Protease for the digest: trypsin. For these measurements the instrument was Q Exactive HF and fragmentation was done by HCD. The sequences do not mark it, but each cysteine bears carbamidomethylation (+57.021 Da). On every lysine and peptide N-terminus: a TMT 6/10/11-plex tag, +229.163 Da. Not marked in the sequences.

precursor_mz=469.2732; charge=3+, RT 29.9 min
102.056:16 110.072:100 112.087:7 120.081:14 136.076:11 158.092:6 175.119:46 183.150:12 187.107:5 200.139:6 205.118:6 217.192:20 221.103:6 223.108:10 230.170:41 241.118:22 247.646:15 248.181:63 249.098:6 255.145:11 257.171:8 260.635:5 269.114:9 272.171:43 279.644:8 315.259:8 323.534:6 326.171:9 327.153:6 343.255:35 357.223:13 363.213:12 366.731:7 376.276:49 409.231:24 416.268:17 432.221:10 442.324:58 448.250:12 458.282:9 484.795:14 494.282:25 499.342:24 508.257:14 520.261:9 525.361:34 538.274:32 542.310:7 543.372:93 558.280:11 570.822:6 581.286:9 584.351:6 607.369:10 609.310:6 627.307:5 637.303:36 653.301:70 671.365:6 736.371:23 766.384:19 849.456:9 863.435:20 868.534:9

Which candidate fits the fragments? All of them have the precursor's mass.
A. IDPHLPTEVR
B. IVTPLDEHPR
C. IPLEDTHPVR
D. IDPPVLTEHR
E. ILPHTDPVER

Choose B, IVTPLDEHPR.

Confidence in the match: 99%
Assignments: 102.056 = immonium E, 110.072 = immonium H, 112.087 = immonium R-NH3, 158.092 = y1-NH3, 175.119 = y1, 205.118 = y3^2, 230.170 = intact tag, 255.145 = y2-NH3, 260.635 = y4-H2O^2, 272.171 = y2, 315.259 = a1, 326.171 = PLD internal, 327.153 = y5^2, 343.255 = b1, 409.231 = y3, 432.221 = y7^2, 442.324 = b2, 520.261 = y4-H2O, 525.361 = b3-H2O, 538.274 = y4, 543.372 = b3, 653.301 = y5, 766.384 = y6, 863.435 = y7, 868.534 = b6
Another precursor seems to contribute: YDEVLHM(+15.99)VR [z=3] - 558.280 = y4, 637.303 = b3, 671.365 = y5, 736.371 = b4, 849.456 = b5